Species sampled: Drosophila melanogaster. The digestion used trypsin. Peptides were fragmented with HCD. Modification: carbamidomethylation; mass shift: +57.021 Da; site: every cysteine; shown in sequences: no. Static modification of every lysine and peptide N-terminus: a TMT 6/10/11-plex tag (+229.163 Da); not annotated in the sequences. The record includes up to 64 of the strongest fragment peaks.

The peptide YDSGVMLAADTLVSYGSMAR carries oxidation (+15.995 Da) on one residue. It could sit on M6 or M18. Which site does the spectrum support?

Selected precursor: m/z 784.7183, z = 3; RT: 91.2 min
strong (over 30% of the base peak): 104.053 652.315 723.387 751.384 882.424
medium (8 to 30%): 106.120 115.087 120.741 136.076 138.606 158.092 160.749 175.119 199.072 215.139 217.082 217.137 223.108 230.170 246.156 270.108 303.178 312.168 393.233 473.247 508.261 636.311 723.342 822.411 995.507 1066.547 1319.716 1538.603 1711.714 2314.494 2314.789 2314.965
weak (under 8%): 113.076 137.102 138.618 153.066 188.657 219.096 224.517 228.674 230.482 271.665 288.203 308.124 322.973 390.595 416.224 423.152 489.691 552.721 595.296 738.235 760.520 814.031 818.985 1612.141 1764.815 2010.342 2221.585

Modified at M18: YDSGVMLAADTLVSYGSM[+15.9949]AR. b6+ at 882.424 and b7+ at 995.507 can be matched with the modification on M18, but not with it on M6.

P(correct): 0.99
Ions assigned:
imm M 104.053
imm Y 136.076
y1-NH3+ 158.092
y1+ 175.119
internal DT-H2O 199.072
internal TL 215.139
internal DT 217.082
cleaved tag 230.170
y2+ 246.156
internal SYG 308.124
b1+ 393.233
y4-CH4SO+ 416.224
y5-CH4SO+ 473.247
b2+ 508.261
b3+ 595.296
y6-CH4SO+ 636.311
b4+ 652.315
y7-CH4SO+ 723.342
a5+ 723.387
b5+ 751.384
y8-CH4SO+ 822.411
b6+ 882.424
b7+ 995.507
b8+ 1066.547